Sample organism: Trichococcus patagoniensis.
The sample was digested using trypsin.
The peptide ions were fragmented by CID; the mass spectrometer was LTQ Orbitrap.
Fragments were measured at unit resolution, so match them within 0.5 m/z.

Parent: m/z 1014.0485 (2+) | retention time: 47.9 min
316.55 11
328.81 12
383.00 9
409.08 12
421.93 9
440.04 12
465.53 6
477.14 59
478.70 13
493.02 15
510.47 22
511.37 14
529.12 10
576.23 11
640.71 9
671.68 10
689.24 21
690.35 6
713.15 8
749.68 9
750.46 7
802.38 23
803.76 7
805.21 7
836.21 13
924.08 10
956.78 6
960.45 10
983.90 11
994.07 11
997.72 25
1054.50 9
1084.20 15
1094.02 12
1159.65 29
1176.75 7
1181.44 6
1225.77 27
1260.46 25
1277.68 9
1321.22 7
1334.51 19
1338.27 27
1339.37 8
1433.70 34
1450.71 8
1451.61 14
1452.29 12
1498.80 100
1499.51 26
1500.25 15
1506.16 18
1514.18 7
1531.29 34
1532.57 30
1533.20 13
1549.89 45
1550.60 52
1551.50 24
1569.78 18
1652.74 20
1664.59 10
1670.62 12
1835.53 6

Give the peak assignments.
  477.14 y5
  576.23 y6
  689.24 y7
  802.38 y8
  1159.65 y11
  1498.80 y14
  1569.78 y15
  1670.62 y16
  836.21 y16(2+)
  956.78 y19(2+)
  529.12 b6
  1451.61 b14
  1550.60 b15
  1664.59 b17
  1652.74 y16-H2O
  440.04 b5-H2O
  1433.70 b14-H2O
  690.35 y7 13C
  1551.50 b15 13C

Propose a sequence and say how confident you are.
DAGLTAPEIDEIILVGGSTR
Estimated probability: 99%
Lower-ranked matches: none

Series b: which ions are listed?
b6, b14, b15 and b17.